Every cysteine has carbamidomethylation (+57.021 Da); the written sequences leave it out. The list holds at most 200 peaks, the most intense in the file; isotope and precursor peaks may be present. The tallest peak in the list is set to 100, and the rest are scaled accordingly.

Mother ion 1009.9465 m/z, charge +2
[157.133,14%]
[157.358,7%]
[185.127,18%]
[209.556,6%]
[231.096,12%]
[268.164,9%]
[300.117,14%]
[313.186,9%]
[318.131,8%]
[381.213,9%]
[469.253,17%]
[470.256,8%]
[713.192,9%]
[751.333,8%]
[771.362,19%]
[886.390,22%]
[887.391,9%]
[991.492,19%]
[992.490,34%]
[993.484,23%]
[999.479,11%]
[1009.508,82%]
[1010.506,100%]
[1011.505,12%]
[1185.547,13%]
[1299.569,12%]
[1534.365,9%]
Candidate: AITESAM(ox)NGEIDFNESFK (0.90)
Molecular formula: C86H131N21O33S
Theoretical neutral mass: 2017.8939 Da
Intensity explained: 33%
Protein: Phosphoserine phosphatase (Fjoh_1712, A5FJ80)
Residues: 227-244
Assigned peaks: 381.21 is y3 | 771.36 is y6 | 886.39 is y7 | 999.48 is y8 | 1185.55 is y10 | 1299.57 is y11 | 185.13 is b2 | 268.16 is b3-H2O | 157.13 is a2 | 231.10 is int. TE | 300.12 is int. TES-H2O | 318.13 is int. TES | 887.39 is y7 iso1

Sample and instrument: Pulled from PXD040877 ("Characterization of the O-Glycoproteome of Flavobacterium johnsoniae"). The sample was prepared from Flavobacterium johnsoniae UW101. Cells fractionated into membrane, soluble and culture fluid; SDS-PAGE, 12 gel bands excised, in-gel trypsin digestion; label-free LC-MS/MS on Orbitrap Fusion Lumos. Sample conditions: strain: UW101; material: soluble fraction; extract: SDS-PAGE gel bands, trypsin digest. Proteolysis was carried out with trypsin. Note that the instrument was Orbitrap Fusion Lumos.